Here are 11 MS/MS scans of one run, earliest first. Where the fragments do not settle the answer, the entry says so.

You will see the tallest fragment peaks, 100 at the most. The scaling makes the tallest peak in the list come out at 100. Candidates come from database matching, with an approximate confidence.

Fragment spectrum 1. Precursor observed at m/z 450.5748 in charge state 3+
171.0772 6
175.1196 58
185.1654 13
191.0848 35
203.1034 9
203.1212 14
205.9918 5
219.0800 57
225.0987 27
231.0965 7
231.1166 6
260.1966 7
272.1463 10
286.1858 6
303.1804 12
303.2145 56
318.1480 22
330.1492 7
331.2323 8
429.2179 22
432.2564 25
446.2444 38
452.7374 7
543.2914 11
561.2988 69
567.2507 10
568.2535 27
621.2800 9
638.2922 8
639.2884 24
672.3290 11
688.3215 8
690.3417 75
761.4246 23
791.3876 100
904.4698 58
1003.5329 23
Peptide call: unknown

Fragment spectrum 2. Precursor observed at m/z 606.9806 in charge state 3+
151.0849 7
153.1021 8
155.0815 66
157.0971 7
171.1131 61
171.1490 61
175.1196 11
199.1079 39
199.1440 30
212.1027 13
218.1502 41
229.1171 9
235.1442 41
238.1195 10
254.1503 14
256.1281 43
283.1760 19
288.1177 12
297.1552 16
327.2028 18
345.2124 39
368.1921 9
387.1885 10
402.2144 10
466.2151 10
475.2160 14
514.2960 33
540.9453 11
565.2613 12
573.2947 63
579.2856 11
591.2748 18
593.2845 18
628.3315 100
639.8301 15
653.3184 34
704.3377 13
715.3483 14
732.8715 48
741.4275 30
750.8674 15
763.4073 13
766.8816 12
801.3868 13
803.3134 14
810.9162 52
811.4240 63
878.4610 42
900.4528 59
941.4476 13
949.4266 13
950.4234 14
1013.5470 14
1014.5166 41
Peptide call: no reliable match

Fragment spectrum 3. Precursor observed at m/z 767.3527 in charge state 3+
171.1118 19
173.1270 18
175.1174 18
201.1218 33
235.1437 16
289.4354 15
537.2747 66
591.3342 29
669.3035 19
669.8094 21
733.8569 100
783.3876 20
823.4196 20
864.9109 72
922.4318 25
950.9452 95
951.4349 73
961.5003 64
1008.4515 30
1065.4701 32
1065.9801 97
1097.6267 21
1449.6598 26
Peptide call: unassigned

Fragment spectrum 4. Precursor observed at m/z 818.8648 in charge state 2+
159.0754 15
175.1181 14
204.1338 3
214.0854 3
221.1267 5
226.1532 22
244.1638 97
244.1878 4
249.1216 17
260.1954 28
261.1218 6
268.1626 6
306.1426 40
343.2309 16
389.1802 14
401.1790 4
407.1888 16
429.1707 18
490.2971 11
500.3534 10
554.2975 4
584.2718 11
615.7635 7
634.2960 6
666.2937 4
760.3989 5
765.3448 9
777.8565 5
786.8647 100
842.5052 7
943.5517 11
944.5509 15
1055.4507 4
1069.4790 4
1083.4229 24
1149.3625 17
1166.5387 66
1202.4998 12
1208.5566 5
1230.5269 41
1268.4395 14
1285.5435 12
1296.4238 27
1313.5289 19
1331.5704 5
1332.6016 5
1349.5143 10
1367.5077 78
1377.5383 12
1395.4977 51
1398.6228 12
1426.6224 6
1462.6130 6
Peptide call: TGFTPGQENEFM[Oxidation]IK with a sodium ion in place of a proton (+21.982 Da) (unlocalised)
Certainty: 40%
Alternative assignments: none of these, probability 60%
Peaks accounted for: 260.20 y2+, 554.30 y4+, 1230.53 y10+, 615.76 y10++, 1331.57 y11+, 666.29 y11++, 159.08 b2+, 306.14 b3+, 407.19 b4+, 1083.42 b10+, 1377.54 b12+, 343.23 y3-CH4SO+, 490.30 y4-CH4SO+, 1069.48 y9-CH4SO+, 1166.54 y10-CH4SO+, 634.30 y11-CH4SO++, 389.18 b4-H2O+, 1313.53 b12-CH4SO+, 1426.62 b13-CH4SO+, 786.86 parent-CH4SO++

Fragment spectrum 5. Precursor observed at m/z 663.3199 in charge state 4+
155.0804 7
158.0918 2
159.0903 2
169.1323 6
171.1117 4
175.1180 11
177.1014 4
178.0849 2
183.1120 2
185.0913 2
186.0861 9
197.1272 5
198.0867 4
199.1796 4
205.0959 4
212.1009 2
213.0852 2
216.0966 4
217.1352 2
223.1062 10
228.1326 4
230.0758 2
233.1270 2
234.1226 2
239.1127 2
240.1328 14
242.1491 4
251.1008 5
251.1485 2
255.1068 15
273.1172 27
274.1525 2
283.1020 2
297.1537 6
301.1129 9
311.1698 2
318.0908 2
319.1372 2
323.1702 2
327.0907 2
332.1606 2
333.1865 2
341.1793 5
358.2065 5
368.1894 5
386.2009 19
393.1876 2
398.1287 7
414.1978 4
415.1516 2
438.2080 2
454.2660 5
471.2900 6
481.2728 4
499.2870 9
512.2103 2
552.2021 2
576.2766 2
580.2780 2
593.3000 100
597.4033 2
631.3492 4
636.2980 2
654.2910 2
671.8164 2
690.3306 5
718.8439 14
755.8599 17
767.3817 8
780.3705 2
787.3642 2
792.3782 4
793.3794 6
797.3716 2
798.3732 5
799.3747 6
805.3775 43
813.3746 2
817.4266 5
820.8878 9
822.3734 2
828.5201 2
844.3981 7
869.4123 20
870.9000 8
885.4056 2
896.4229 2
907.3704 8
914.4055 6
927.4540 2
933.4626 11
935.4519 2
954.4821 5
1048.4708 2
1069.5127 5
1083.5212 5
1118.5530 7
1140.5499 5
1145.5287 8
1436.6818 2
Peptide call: MP[Oxidation]GFYERLGFSAKEQTGM[Carbamidomethyl]VWSR
Certainty: 20%
Alternative assignments: M[Oxidation]PGFYERLGFSAKEQTGM[Carbamidomethyl]VWSR, probability 15%; none of these, probability 65%
Localization is not certain.
Peaks accounted for under the best match: 175.12 y1+, 274.15 y4++, 368.19 y5++, 792.38 y6+, 1436.68 y12+, 718.84 y12++, 820.89 y14++, 158.09 y1-NH3+, 438.21 y7-H2O++, 870.90 b15-NH3++, 159.09 W immonium

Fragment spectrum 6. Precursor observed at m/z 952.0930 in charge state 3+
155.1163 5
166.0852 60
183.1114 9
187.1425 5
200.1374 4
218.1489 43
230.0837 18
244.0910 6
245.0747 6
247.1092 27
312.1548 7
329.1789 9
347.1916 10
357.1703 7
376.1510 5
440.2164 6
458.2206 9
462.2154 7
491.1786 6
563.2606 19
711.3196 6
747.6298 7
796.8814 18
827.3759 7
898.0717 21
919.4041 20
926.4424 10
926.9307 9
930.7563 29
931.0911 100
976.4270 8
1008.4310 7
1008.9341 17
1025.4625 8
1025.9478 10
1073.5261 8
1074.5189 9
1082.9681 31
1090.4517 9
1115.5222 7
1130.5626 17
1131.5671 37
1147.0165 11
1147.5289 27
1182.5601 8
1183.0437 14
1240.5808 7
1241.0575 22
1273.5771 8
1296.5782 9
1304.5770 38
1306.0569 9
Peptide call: VM[Oxidation]EDAKNVEN[Deamidated]DRYAFSEYISEEAK
Certainty: 55%
Alternative assignments: VM[Oxidation]EDAKN[Deamidated]VENDRYAFSEYISEEAK, probability 35%
Localization is not certain.
Source protein: 2-oxoacid:ferredoxin oxidoreductase, beta subunit (forB, A0A0K2G8D4)
Peaks accounted for under the best match: 218.15 y2+, 347.19 y3+, 563.26 y5+, 1273.58 y11+, 796.88 y13++, 976.43 y16++, 1025.95 y17++, 1082.97 y18++, 1147.02 y19++, 1182.56 y20++, 1304.58 y22++, 247.11 b2+, 376.15 b3+, 491.18 b4+, 1008.43 b17++, 200.14 y2-H2O+, 329.18 y3-H2O+, 458.22 y4-H2O+, 183.11 b2-CH4SO+, 312.15 b3-CH4SO+, 930.76 parent-CH4SO+++, 1008.93 b17++ M+1

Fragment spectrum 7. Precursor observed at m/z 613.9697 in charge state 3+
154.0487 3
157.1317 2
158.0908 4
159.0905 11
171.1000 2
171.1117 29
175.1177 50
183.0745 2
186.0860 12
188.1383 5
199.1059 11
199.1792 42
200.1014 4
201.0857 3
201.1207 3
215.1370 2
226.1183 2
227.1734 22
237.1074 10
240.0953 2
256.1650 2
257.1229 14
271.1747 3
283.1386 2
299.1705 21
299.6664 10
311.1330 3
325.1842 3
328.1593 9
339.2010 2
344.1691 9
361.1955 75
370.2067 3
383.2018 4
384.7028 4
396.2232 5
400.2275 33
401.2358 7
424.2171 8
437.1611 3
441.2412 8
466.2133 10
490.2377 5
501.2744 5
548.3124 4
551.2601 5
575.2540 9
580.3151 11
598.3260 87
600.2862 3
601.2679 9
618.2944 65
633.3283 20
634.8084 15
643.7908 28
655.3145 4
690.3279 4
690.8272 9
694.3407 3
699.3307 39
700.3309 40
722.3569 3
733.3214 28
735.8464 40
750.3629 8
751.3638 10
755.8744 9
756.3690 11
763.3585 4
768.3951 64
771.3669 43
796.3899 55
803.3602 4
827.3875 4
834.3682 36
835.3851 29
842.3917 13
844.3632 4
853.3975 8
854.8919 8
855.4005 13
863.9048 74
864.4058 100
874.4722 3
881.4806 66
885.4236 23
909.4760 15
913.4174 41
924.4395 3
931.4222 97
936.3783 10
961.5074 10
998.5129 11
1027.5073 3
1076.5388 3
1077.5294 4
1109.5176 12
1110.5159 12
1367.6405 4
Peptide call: unknown

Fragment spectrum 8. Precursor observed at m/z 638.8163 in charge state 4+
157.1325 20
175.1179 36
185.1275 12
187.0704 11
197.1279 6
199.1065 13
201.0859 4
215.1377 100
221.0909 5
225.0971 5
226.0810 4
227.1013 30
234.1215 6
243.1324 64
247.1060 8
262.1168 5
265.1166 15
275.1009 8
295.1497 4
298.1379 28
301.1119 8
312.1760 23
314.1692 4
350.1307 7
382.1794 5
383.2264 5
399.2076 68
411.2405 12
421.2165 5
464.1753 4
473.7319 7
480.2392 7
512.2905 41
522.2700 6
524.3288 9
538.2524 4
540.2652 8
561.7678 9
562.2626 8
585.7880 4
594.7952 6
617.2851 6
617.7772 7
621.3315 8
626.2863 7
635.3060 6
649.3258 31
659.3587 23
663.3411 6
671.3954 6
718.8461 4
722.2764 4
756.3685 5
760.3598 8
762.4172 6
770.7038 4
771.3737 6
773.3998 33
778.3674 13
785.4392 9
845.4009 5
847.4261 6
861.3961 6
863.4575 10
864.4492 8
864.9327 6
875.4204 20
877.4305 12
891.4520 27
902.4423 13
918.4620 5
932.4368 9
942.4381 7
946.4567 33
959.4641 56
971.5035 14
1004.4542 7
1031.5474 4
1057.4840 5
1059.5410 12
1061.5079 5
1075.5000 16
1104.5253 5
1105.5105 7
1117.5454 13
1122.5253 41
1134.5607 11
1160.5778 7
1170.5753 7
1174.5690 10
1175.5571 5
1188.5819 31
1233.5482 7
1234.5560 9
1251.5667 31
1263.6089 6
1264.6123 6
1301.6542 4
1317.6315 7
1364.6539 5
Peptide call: LESYR[Methyl]VEPEAIEYGENFISHR
Certainty: 55%
Alternative assignments: LESYRVE[Methyl]PEAIEYGENFISHR, probability 20%; LESYRVEPE[Methyl]AIEYGENFISHR, probability 10%; none of these, probability 15%
Localization is not certain.
Source protein: Nitrate oxidoreductase subunit alpha (NSPZN2_180002, A0ABM8RCL4)
Peaks accounted for under the best match: 175.12 y1+, 312.18 y2+, 399.21 y3+, 512.29 y4+, 659.36 y5+, 773.40 y6+, 902.44 y7+, 959.46 y8+, 480.24 y8++, 1122.53 y9+, 561.77 y9++, 1251.57 y10+, 626.29 y10++, 1364.65 y11+, 770.70 y19+++, 243.13 b2+, 663.34 b5+, 762.42 b6+, 891.45 b7+, 1117.55 b9+, 1188.58 b10+, 594.80 b10++, 1301.65 b11+, 295.15 y2-NH3+, 382.18 y3-NH3+, 756.37 y6-NH3+, 942.44 y8-NH3+, 1104.53 y9-H2O+, 1233.55 y10-H2O+, 617.29 y10-H2O++, 617.78 y10-NH3++, 1170.58 b10-H2O+, 585.79 b10-H2O++, 215.14 a2+, 863.46 a7+, 157.13 int. AI-CO, 185.13 int. AI, 187.07 int. GE, 199.11 int. EP-CO, 201.09 int. EA, 221.09 int. YG, 225.10 int. SH, 227.10 int. EP, 234.12 int. NF-CO, 262.12 int. NF, 298.14 int. PEA, 301.11 int. GEN, 314.17 int. EAI, 350.13 int. EYG, 421.22 int. SYR[Methyl], 464.18 int. YGEN, 540.27 int. PEAIE, 1234.56 y10-H2O+ M+1

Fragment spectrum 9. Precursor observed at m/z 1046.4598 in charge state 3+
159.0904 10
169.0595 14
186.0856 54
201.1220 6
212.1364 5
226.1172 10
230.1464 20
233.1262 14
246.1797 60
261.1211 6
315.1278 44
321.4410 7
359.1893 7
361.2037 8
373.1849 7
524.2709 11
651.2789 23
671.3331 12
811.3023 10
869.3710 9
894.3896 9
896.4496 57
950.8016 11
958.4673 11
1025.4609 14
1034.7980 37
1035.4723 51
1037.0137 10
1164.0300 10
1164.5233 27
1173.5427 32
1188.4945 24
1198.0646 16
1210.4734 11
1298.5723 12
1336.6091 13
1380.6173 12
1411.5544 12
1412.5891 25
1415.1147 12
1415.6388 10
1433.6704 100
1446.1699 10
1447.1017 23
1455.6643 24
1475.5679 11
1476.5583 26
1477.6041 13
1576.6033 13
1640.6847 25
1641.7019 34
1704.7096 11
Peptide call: GQEYM[Oxidation]WWNNVETKPYGGYPQFYDVK with a sodium ion in place of a proton (+21.982 Da) (unlocalised)
Certainty: 80%
Alternative assignments: GQEYMW[Oxidation]WNNVETKPYGGYPQFYDVK with a sodium ion in place of a proton (+21.982 Da); the site is not settled, probability 10%
Localization is not certain.
Peaks accounted for under the best match: 246.18 y2+, 361.20 y3+, 524.27 y4+, 671.33 y5+, 896.45 y7+, 1173.54 y10+, 1336.61 y11+, 1433.67 y12+, 1164.03 y19++, 186.09 b2+, 315.13 b3+, 811.30 b6+, 1475.57 b11+, 1576.60 b12+, 1704.71 b13+, 1415.64 y12-H2O+, 169.06 b2-NH3+, 1411.55 b11-CH4SO+, 1298.57 b21-H2O++, 212.14 int. TK-H2O, 226.12 int. PQ, 230.15 int. TK, 233.13 int. PY-CO, 261.12 int. PY, 373.18 int. PQF, 159.09 W immonium, 1164.52 y19++ M+1

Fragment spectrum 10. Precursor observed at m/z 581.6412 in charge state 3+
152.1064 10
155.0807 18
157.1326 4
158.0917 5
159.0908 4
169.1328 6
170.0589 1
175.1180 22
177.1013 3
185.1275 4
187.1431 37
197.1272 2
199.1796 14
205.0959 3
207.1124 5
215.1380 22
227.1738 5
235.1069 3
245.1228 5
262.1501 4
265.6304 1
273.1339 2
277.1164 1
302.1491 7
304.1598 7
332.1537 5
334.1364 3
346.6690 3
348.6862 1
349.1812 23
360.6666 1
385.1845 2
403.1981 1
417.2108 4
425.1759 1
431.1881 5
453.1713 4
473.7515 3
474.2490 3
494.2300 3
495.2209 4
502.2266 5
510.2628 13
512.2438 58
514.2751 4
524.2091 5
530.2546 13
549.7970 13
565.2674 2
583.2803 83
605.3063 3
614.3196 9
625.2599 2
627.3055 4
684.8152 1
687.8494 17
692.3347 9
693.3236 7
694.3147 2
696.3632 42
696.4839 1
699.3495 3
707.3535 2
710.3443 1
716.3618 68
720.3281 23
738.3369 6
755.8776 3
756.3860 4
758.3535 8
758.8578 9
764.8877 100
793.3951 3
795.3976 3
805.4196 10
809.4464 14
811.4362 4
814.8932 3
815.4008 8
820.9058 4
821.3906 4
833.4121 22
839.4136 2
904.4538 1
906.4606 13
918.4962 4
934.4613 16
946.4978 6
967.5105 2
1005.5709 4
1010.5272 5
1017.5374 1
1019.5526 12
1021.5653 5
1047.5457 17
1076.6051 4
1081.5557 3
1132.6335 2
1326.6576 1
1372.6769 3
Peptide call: LTPGFEAPVLLAYSSR and a sodium ion in place of a proton (+21.982 Da), position not fixed by the fragments
Certainty: 90%
Peaks accounted for: 175.12 y1+, 262.15 y2+, 349.18 y3+, 512.24 y4+, 583.28 y5+, 696.36 y6+, 348.69 y6++, 809.45 y7+, 1005.57 y9+, 1076.61 y10+, 614.32 y11++, 687.85 y12++, 716.36 y13++, 764.89 y14++, 510.26 y14+++, 215.14 b2+, 738.34 b7+, 934.46 b9+, 1047.55 b10+, 158.09 y1-NH3+, 245.12 y2-NH3+, 332.15 y3-NH3+, 494.23 y4-H2O+, 495.22 y4-NH3+, 565.27 y5-H2O+, 605.31 y11-H2O++, 707.35 y13-H2O++, 755.88 y14-H2O++, 197.13 b2-H2O+, 720.33 b7-H2O+, 187.14 a2+, 710.34 a7+, 906.46 a9+, 1019.55 a10+, 155.08 int. PG, 157.13 int. LA-CO, 177.10 int. GF-CO, 185.13 int. LA, 199.18 int. LL-CO, 205.10 int. GF, 207.11 int. AY-CO, 227.17 int. LL, 235.11 int. AY, 302.15 int. PGF, 403.20 int. TPGF, 453.17 int. PGFE[Cation:Na], 524.21 int. PGFE[Cation:Na]A, 756.39 y14-H2O++ M+1

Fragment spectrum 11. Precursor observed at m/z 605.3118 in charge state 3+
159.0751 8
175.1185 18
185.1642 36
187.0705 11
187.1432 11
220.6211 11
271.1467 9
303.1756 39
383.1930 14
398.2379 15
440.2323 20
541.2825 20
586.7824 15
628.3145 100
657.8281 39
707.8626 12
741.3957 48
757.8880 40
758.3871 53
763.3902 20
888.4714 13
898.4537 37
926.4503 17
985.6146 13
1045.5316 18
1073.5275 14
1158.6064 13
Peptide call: no reliable match

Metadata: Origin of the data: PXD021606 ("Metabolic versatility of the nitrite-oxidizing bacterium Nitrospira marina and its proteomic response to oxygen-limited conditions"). Organism: Nitrospira marina Nb-295. Nitrospira marina Nb-295 genome was analysed and its physiology tested; the proteome was compared between cultures grown at atmospheric O2 (~200 µM) and O2-limiting conditions (~5.6 µM). Cells were harvested in exponential growth from replicate cultures of each treatment and analysed by shotgun proteomics with spectral counting. Sample conditions: strain: Nb-295; material: cells. Digest: trypsin. Data acquired on Q Exactive.